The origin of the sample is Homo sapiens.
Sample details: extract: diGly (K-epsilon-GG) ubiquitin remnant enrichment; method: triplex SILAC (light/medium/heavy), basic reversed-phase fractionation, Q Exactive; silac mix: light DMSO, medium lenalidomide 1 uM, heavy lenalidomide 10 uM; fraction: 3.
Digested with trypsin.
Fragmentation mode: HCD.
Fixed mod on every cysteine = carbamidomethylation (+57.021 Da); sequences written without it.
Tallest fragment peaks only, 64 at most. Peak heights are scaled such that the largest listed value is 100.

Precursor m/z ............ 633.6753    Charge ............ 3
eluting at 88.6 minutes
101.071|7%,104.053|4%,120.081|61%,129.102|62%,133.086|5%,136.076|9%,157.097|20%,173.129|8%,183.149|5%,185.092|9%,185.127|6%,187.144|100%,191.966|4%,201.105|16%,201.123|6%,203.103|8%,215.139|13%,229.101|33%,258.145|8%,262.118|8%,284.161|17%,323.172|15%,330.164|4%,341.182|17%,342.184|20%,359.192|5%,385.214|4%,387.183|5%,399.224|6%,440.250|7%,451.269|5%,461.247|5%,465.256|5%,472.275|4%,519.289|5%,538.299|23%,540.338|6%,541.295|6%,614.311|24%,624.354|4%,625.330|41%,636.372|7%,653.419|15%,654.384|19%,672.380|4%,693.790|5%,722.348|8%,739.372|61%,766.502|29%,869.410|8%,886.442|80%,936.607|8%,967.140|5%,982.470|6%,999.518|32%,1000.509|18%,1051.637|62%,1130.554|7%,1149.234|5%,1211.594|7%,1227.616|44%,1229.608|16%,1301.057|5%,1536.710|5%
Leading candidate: GVTTVTLPMIFNSSYLR
Estimated probability: 99%
Runners-up: none found
Modifications: none
Elemental formula: C86H139N21O25S
Precursor error: +3.6 ppm
Intensity explained: 72%
Backbone bonds with an ion: 11 of 16
Protein's organism: Homo sapiens
Order not shown by the fragments: G1-V2, V5-L7, Y15-R17
Fragment assignments: {"104.053": "immonium M", "120.081": "immonium F", "129.102": "a2", "136.076": "immonium Y", "157.097": "b2", "173.129": "VT-CO internal", "185.092": "TT-H2O internal", "187.144": "TL-CO internal", "201.105": "PM-CO internal", "201.123": "VT internal", "203.103": "TT internal", "215.139": "TL internal", "229.101": "PM internal", "258.145": "b3", "262.118": "FN internal", "341.182": "b4-H2O", "342.184": "LPM internal", "359.192": "b4", "440.250": "b5-H2O", "451.269": "y3", "538.299": "y4", "541.295": "b6-H2O", "614.311": "y10^2+", "625.330": "y5", "654.384": "b7-H2O", "722.348": "y6-NH3", "739.372": "y6", "869.410": "y7-NH3", "886.442": "y7", "999.518": "y8", "1130.554": "y9", "1227.616": "y10"}